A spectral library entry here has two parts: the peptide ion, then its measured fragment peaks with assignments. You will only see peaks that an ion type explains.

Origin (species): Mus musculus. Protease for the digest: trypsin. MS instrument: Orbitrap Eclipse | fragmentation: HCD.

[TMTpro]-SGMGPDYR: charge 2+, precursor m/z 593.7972
849.410 (29) b6 | 795.346 (2) y7 | 738.324 (1) y6 | 637.330 (9) b4 | 607.284 (2) y5 |
590.257 (4) y5-NH3 | 584.791 (1) parent-H2O 2+ | 580.309 (7) b3 | 552.314 (3) a3 | 533.236 (2) y4-NH3 |
449.268 (5) b2 | 436.183 (2) y3-NH3 | 392.247 (4) b1 | 338.183 (100) y2 | 321.156 (7) y2-NH3 |
305.215 (2) cleaved tag | 270.109 (4) int(GPD) | 213.087 (2) int(PD) | 175.119 (10) y1 | 158.092 (3) y1-NH3 |
136.076 (6) imm(Y)
Reliability: very strong

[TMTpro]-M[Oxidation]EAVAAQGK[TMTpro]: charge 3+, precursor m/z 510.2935
822.436 (3) b5 | 751.398 (5) b4 | 652.330 (9) b3 | 636.400 (3) y3 | 619.374 (3) y3-NH3 |
581.293 (8) b2 | 508.342 (12) y2 | 451.320 (100) y1 | 305.215 (19) cleaved tag
Reliability: very strong

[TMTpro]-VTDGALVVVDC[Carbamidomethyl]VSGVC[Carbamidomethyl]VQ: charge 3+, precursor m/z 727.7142
1059.637 (11) b8 | 960.569 (29) b7 | 861.500 (79) b6 | 833.505 (6) a6 | 748.416 (100) b5 |
720.423 (12) a5 | 677.379 (21) b4 | 620.356 (8) b3 | 505.332 (5) b2 | 404.284 (10) b1 |
375.133 (5) int(VDC[Carbamidomethyl]) | 317.128 (5) int(GVC[Carbamidomethyl]) | 305.215 (6) cleaved tag | 276.065 (6) int(DC[Carbamidomethyl]) | 260.106 (11) int(C[Carbamidomethyl]V) |
246.145 (5) y2 | 232.112 (16) int(C[Carbamidomethyl]V-CO) | 147.077 (15) y1
Reliability: very strong

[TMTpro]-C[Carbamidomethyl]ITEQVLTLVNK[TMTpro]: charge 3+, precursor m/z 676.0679
1231.669 (11) b8-H2O | 1035.546 (35) b6 | 936.478 (100) b5 | 908.484 (10) a5 | 878.564 (14) y5 |
808.420 (57) b4 | 777.516 (10) y4 | 679.378 (45) b3 | 664.432 (41) y3 | 661.367 (22) b3-H2O |
578.330 (51) b2 | 565.363 (69) y2 | 550.335 (9) a2 | 465.245 (42) b1 | 451.320 (36) y1 |
305.215 (19) cleaved tag | 258.109 (10) int(EQ) | 240.098 (10) int(EQ-H2O) | 215.139 (10) int(IT) | 197.128 (10) int(IT-H2O) |
187.144 (13) int(IT-CO)
Reliability: very strong